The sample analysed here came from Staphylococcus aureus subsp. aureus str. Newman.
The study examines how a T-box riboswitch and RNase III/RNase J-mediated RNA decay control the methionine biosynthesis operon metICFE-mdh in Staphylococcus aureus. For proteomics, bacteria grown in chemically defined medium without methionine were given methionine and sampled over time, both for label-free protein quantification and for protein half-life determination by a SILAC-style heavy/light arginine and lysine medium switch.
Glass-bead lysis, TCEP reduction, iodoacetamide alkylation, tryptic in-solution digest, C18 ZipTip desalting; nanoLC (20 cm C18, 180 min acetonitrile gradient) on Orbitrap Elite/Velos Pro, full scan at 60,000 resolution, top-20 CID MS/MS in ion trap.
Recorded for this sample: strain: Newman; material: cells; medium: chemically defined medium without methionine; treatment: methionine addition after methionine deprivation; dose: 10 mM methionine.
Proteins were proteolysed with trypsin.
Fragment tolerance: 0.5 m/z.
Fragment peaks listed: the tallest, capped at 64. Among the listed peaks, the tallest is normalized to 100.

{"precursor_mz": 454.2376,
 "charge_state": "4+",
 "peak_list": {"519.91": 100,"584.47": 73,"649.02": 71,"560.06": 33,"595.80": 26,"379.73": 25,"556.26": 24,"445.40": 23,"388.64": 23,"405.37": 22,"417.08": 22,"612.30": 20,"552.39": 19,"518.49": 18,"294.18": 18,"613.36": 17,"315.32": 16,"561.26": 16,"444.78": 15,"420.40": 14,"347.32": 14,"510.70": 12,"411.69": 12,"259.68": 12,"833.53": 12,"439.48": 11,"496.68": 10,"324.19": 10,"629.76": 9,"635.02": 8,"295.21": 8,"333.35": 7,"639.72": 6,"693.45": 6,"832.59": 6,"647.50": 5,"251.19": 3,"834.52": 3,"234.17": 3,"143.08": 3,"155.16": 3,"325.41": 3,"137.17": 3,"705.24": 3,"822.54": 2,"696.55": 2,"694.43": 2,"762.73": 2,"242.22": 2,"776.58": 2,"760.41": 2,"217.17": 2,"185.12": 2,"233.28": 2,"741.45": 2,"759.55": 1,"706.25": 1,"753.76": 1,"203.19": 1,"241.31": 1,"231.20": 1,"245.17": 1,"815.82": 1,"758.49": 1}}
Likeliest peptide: R(+10.01)ELFHETDEEINK(+8.01)K(+8.01), confident
Molecular formula: C59[13C]18H122N14[15N]8O27
Theoretical neutral mass: 1812.9216 Da
Error: -0.2 ppm
Share of listed intensity explained: 53%
Backbone bonds with an ion: 9 of 13
Organism: Staphylococcus aureus
Observed mass: 1812.921 Da
What each peak is: y(1) 155.16, y(3) 405.37, y(4) 518.49, y(5) 647.50, y(5)^2 324.19, y(6) 776.58, y(8)^2 496.68, y(10)^2 629.76, y(10)^3 420.40, b(4) 556.26, b(5) 693.45, b(6) 822.54, b(6)^2 411.69, b(8)^2 519.91, b(9)^2 584.47, b(10)^2 649.02, b(12)^2 762.73, y(1)-18 137.17, y(9)-18^2 552.39, b(11)-18^2 696.55, b(5)^2 or b(8)^3 347.32, b(5) M+1 694.43